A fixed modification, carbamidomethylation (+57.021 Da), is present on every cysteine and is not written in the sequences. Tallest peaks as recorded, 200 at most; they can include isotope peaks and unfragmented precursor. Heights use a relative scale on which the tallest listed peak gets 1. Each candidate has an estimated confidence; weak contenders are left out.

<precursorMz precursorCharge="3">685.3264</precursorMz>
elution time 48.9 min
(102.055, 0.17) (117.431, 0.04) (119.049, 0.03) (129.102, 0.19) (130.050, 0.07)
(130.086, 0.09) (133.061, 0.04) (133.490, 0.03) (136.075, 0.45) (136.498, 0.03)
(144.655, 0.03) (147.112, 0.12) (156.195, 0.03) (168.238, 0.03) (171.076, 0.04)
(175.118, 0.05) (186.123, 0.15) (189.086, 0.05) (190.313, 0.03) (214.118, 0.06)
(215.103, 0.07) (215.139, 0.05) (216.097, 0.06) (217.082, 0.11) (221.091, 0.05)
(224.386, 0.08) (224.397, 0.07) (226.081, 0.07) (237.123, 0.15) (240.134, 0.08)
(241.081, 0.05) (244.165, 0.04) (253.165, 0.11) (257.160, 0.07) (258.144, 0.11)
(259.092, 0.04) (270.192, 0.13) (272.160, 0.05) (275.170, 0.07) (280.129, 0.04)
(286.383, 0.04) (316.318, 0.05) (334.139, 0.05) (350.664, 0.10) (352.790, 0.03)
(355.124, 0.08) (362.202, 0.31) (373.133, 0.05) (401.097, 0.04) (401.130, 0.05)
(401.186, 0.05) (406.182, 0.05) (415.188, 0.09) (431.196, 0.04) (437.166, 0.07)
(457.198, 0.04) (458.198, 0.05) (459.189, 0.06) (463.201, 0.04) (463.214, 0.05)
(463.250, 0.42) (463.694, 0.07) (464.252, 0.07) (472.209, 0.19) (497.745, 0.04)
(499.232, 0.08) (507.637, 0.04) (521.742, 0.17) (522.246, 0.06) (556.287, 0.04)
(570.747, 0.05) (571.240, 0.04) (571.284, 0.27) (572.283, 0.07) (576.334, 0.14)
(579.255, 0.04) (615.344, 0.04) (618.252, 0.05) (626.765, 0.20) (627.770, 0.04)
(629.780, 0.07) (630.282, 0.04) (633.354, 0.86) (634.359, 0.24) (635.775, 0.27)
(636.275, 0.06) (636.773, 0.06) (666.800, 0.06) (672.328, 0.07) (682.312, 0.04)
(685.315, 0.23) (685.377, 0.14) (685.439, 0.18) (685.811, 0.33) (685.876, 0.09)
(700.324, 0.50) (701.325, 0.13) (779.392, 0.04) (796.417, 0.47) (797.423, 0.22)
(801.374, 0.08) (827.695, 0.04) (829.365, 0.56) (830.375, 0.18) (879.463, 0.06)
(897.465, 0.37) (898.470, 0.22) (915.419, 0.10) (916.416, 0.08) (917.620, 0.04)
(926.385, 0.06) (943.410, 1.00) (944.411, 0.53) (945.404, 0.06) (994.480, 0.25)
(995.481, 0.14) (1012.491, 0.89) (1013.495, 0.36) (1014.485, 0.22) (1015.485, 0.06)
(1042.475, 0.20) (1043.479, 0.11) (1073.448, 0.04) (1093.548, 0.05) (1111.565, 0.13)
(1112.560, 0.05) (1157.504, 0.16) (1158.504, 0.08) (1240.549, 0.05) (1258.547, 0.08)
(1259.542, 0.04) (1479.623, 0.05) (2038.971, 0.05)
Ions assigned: y1 +K = 147.112 | y2 +Q = 275.170 | y3 +S = 362.202 | y4 +T = 463.250 | y5 +L = 576.334 | y6 +G = 633.354 | y7 +Y = 796.417 | y8 +T = 897.465 | y9 +D = 1012.491 | y10 +V = 1111.565 | y10²⁺ = 556.287 | b2 +LR = 270.192 | b5 +DGE = 571.284 | b6 +E = 700.324 | b6²⁺ = 350.664 | b7 +E = 829.365 | b7²⁺ = 415.188 | b8 +N = 943.410 | b8²⁺ = 472.209 | b9 +V = 1042.475 | b9²⁺ = 521.742 | b10 +D = 1157.504 | b10²⁺ = 579.255 | b11 +T = 1258.547 | b11²⁺ = 629.780 | y1-H2O = 129.102 | y1-NH3 = 130.086 | y2-H2O = 257.160 | y2-NH3 = 258.144 | y6-H2O = 615.344 | y7-NH3 = 779.392 | y9-H2O = 994.480 | y9-H2O²⁺ = 497.745 | y10-H2O = 1093.548 | b2-NH3 = 253.165 | b6-H2O = 682.312 | b7-H2O²⁺ = 406.182 | b8-NH3 = 926.385 | b8-H2O²⁺ = 463.201 | b8-NH3²⁺ = 463.694 | b10-NH3²⁺ = 570.747 | b11-H2O = 1240.549 | a6 = 672.328 | a7 = 801.374 | a8 = 915.419 | a9 = 1014.485 | int(TS-H2O) = 171.076 | int(NV-CO) = 186.123 | int(TS) = 189.086 | int(NV) = 214.118 | int(VD) = 215.103 | int(LT) = 215.139 | int(SQ) = 216.097 | int(DT) = 217.082 | int(YG) = 221.091 | int(EE-H2O) = 241.081 | int(EE) = 259.092 | int(GLT) = 272.160 | int(EEN-H2O) = 355.124 | int(EEN) = 373.133 | int(DTYG) = 437.166 | int(RDGE) = 458.198 | Imm-E = 102.055 | Imm-Y = 136.075 | y4 iso1 = 464.252 | b9²⁺ iso1 = 522.246 | b5 iso1 = 572.283 | b11²⁺ iso1 = 630.282 | y6 iso1 = 634.359 | b6 iso1 = 701.325 | y7 iso1 = 797.423 | b7 iso1 = 830.375 | y8 iso1 = 898.470 | a8 iso1 = 916.416 | b8 iso1 = 944.411 | y9-H2O iso1 = 995.481 | y9 iso1 = 1013.495 | a9 iso1 = 1015.485 | b9 iso1 = 1043.479 | y10 iso1 = 1112.560 | b10 iso1 = 1158.504 | b11 iso1 = 1259.542
Proposed peptide: LRDGEEENVDTYGLTSQK (99%)
Monoisotopic mass: 2052.9600 Da
Intensity explained: 79%
Bonds covered: 14 of 17
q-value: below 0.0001
Residues whose order the peaks leave open: L1-R2, D3-E5

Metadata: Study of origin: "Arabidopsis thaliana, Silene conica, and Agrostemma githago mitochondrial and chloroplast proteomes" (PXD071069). Enzyme used for proteolysis: trypsin. Fragment spectra were generated by HCD and measured on Q Exactive HF.